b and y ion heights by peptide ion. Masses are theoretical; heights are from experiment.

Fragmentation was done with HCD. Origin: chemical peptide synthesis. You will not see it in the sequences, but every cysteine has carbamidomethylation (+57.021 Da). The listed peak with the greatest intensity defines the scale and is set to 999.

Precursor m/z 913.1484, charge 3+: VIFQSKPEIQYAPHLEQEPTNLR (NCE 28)
175.1190	193	y1
213.1598	300	b2
488.2867	94	b4
575.3188	162	b5
600.3464	350	y5
618.8202	109	y10++
667.3466	753	y11++
667.3611	753	b11++
702.8651	144	y12++
702.8797	144	b12++
819.9355	240	b14++
857.4476	150	y7
904.9681	439	y15++
986.4902	301	y8
1018.0158	999	y17++
1082.0632	151	y18++
1099.5742	224	y9
1125.5793	328	y19++
1333.6859	361	y11
1333.7151	361	b11
1404.7230	198	y12
1404.7522	198	b12

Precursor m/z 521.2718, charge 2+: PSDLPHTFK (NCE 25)
147.1128	234	y1
185.0921	330	b2
294.1812	171	y2
300.1190	494	b3
395.2289	125	y3
413.2031	333	b4
429.2294	39	y7++
448.2191	140	b8++
472.7455	156	y8++
532.2878	58	y4
629.3406	951	y5
647.3148	47	b6
742.4246	210	y6
857.4516	563	y7
895.4308	68	b8
944.4836	999	y8

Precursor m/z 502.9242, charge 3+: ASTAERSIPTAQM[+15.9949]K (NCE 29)
147.1128	98	y1
159.0764	272	b2
294.1482	37	y2
346.1758	999	y6++
422.2068	38	y3
588.8057	103	y10++
594.2916	149	y5
624.3243	250	y11++
674.8481	517	y12++
691.3444	702	y6
703.3369	217	b7
718.3641	186	y13++
816.4210	263	b8

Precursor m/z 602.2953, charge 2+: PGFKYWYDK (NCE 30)
147.1128	805	y1
155.0815	905	b2
262.1397	843	y2
302.1499	521	b3
390.1974	44	b6++
425.2031	545	y3
430.2449	414	b4
451.7240	82	y6++
471.7291	37	b7++
525.2582	200	y7++
529.2426	211	b8++
553.7689	539	y8++
593.3082	556	b5
611.2824	567	y4
774.3457	999	y5
779.3875	276	b6
902.4407	548	y6
942.4509	314	b7
1049.5090	429	y7
1057.4778	399	b8
1106.5305	928	y8

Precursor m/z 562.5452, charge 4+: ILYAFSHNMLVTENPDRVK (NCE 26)
147.1128	49	y1
227.1754	293	b2
307.6847	20	y5++
364.7061	42	y6++
402.2823	23	y3
429.2274	18	y7++
479.7513	65	y8++
518.2682	16	y13+++
529.2855	42	y9++
547.2789	19	y14+++
585.8275	13	y10++
596.3017	146	y15+++
614.3621	151	y5
619.9807	240	y16+++
645.3392	12	b11++
651.3477	20	y11++
674.3351	999	y17+++
708.3692	39	y12++
712.0298	255	y18+++
728.4050	87	y6
776.8987	50	y13++
820.4147	106	y14++
857.4476	49	y7
893.9489	139	y15++
929.4674	59	y16++
958.4952	85	y8

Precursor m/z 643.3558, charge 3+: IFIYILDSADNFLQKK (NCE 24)
147.1128	21	y1
261.1598	595	b2
275.2078	14	y2
374.2438	100	b3
389.2345	7	y6++
403.2664	5	y3
482.2665	4	y8++
525.7825	21	y9++
537.3071	33	b4
583.2960	43	y10++
639.8381	162	y11++
650.3912	20	b5
696.3801	210	y12++
777.4617	22	y6
777.9117	600	y13++
834.4538	999	y14++
892.4887	9	y7
907.9880	262	y15++
1050.5579	9	y9
1165.5848	11	y10
1278.6688	13	y11

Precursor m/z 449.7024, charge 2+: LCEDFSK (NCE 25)
147.1128	41	y1
234.1448	64	y2
274.1220	241	b2
381.2133	117	y3
393.1603	195	y6++
403.1646	16	b3
496.2402	103	y4
518.1915	27	b4
625.2828	732	y5
665.2599	4	b5
752.2920	3	b6
785.3134	999	y6